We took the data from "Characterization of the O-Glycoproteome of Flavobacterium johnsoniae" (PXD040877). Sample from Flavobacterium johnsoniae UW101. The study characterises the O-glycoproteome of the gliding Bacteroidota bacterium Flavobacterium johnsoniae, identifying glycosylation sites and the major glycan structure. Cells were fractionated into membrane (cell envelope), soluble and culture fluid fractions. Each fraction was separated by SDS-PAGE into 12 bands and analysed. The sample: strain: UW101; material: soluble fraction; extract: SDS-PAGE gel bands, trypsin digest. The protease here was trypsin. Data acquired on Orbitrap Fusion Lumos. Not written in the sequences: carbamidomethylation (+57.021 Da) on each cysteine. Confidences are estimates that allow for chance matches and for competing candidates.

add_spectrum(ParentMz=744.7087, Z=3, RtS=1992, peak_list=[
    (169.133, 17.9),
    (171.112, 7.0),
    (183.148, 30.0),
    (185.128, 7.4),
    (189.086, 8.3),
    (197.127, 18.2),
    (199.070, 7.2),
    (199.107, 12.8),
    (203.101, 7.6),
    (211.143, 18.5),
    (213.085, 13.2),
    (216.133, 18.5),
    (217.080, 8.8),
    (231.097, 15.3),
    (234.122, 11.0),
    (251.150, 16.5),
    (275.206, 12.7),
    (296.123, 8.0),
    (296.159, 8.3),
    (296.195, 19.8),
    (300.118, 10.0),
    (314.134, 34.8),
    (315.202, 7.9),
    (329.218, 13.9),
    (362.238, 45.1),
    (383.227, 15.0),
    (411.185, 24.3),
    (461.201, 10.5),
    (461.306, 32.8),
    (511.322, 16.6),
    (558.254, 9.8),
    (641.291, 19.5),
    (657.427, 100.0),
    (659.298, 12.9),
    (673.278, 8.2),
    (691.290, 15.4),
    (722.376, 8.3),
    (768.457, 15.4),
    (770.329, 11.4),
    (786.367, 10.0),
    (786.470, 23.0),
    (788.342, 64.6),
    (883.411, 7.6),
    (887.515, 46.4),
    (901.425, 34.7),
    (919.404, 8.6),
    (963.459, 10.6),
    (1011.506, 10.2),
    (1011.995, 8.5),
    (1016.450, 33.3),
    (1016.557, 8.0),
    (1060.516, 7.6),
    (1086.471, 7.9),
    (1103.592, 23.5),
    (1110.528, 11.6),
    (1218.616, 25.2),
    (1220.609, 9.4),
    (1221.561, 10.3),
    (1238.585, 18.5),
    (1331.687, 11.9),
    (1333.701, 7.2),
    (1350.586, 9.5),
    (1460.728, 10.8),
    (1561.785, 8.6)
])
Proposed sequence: IPPTDFTEIDSETEPVVSKK - 0.99
PTMs: none; Monoisotopic mass: 2231.1209 Da; Error: -7.4 ppm; Explained intensity: 71%; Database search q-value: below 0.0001; From protein: histidine kinase (Fjoh_3354, A5FEK4); Residues: 757-776; Protein's organism: Flavobacterium johnsoniae; Residues whose order the peaks leave open: I1-P2, P3-F6, P15-V16
Fragment assignments: 275.206 y_2; 362.238 y_3; 461.306 y_4; 657.427 y_6; 329.218 y_6(2+); 786.470 y_7; 887.515 y_8; 1016.557 y_9; 1103.592 y_10; 1218.616 y_11; 1331.687 y_12; 1460.728 y_13; 1561.785 y_14; 211.143 b_2; 901.425 b_8; 768.457 y_7-H2O; 883.411 b_8-H2O; 183.148 a_2; 169.133 int. PV-CO; 171.112 int. PT-CO; 189.086 int. TD-CO; 197.127 int. PV; 199.070 int. TD-H2O; 199.107 int. PT; 203.101 int. TE-CO; 213.085 int. TE-H2O; 216.133 int. SK; 217.080 int. TD; 231.097 int. TE; 296.123 int. PTD-H2O; 296.159 int. PPT; 296.195 int. PVV; 314.134 int. PTD; 315.202 int. VSK; 383.227 int. PVVS; 411.185 int. PPTD; 461.201 int. PTDF; 511.322 int. PVVSK; 558.254 int. PPTDF; 659.298 int. PPTDFT; 691.290 int. PTDFTE